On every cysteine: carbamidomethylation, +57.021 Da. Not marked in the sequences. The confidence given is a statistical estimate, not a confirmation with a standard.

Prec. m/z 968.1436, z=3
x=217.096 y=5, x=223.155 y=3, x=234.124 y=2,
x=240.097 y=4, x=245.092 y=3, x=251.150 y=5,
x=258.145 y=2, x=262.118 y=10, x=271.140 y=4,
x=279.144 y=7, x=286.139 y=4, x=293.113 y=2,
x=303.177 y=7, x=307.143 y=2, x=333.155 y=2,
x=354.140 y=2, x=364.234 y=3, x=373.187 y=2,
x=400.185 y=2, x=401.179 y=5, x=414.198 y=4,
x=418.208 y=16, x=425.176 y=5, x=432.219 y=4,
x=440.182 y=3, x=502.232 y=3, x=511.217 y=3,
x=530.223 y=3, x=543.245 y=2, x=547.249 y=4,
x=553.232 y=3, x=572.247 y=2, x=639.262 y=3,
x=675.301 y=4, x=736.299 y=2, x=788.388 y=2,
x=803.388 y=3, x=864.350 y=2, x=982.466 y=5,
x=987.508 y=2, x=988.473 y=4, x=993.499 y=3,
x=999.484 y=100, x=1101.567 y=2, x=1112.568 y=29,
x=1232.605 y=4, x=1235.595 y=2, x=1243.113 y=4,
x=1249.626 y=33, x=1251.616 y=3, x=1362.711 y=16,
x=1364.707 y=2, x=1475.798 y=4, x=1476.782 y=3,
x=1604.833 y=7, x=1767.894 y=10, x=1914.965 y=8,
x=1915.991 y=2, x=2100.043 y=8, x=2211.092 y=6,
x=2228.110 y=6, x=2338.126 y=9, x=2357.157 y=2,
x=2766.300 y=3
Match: FNK[+27.9949]EQQNAFYEILHLPNLNEEQR (prob. 90%)
Modified residues: formylation on K3
Precursor mass error: +1.5 ppm
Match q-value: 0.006
Protein's organism: Staphylococcus aureus
Precursor neutral mass: 2901.409 Da
Interpreted peaks: 303.177 -> y2 | 432.219 -> y3 | 788.388 -> y6 | 999.484 -> y8 | 1112.568 -> y9 | 1249.626 -> y10 | 1362.711 -> y11 | 1475.798 -> y12 | 1604.833 -> y13 | 1767.894 -> y14 | 1914.965 -> y15 | 993.499 -> y16^2+ | 2100.043 -> y17 | 1243.113 -> y20^2+ | 262.118 -> b2 | 418.208 -> b3 | 547.249 -> b4 | 2228.110 -> b18 | 982.466 -> y8-NH3 | 1232.605 -> y10-NH3 | 245.092 -> b2-NH3 | 401.179 -> b3-NH3 | 530.223 -> b4-NH3 | 2211.092 -> b18-NH3 | 234.124 -> a2 | 223.155 -> int(LH-CO) | 251.150 -> int(LH) | 258.145 -> int(K[+27.9949]E-CO) | 271.140 -> int(NK[+27.9949]) | 286.139 -> int(K[+27.9949]E) | 293.113 -> int(YE) | 333.155 -> int(NAF) | 364.234 -> int(ILH) | 400.185 -> int(NK[+27.9949]E) | 414.198 -> int(K[+27.9949]EQ) | 440.182 -> int(FYE) | 511.217 -> int(AFYE)

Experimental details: Sample from Rattus norvegicus. Conditions of this sample: material: bone marrow mesenchymal stem cells (lysate); pull-down: IgG control; extract: immunoprecipitate. Proteolysis was carried out with trypsin. The mass spectrometer was Q Exactive. Note that fragments of known charge are reported as if singly charged.